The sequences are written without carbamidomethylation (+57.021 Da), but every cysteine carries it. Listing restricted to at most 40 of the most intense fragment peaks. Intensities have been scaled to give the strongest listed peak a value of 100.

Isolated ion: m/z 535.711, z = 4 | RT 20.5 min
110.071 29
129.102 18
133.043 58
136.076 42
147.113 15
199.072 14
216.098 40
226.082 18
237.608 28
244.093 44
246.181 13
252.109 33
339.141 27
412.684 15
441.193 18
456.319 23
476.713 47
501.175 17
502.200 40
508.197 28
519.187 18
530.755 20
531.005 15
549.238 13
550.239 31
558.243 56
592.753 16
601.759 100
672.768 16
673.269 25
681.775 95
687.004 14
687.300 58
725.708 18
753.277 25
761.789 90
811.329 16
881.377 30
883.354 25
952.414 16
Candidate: NEMGSVCCSYAGHHTNCR, probability 0.99
PTMs: only the fixed ones; Formula: C82H126N30O30S4; Explained intensity: 78%; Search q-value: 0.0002; From protein: Reversion-inducing cysteine-rich protein with Kazal motifs (RECK, O95980); Protein positions: 145-162; Organism: Homo sapiens; Order not shown by the fragments: N1-E2, G4-S5, T15-R18
Peak labels:
550.239  y4
687.300  y5
412.684  y6^2+
881.377  y7
441.193  y7^2+
952.414  y8
476.713  y8^2+
558.243  y9^2+
601.759  y10^2+
681.775  y11^2+
761.789  y12^2+
508.197  y12^3+
811.329  y13^2+
883.354  y15^2+
244.093  b2
519.187  b5
549.238  y9-18^2+
592.753  y10-18^2+
672.768  y11-18^2+
673.269  y11-17^2+
753.277  y12-17^2+
226.082  b2-18
501.175  b5-18
216.098  a2
110.071  imm(H)
133.043  imm(C(cam))
136.076  imm(Y)

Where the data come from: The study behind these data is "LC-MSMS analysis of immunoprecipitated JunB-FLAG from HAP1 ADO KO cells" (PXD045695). Material from Homo sapiens was analysed. Recorded for this sample: strain: HAP1; material: cells; genotype: ADO knockout, transfected with JUNB-FLAG plasmid; health: chronic myelogenous leukemia derived cell line; treatment: non-targeting control siRNA; dose: 25 nM siRNA; medium: IMDM; extract: JUNB-FLAG immunoprecipitation (Flag-Trap), Arg-C digest. Mass spectrometer Orbitrap Eclipse, fragmentation HCD.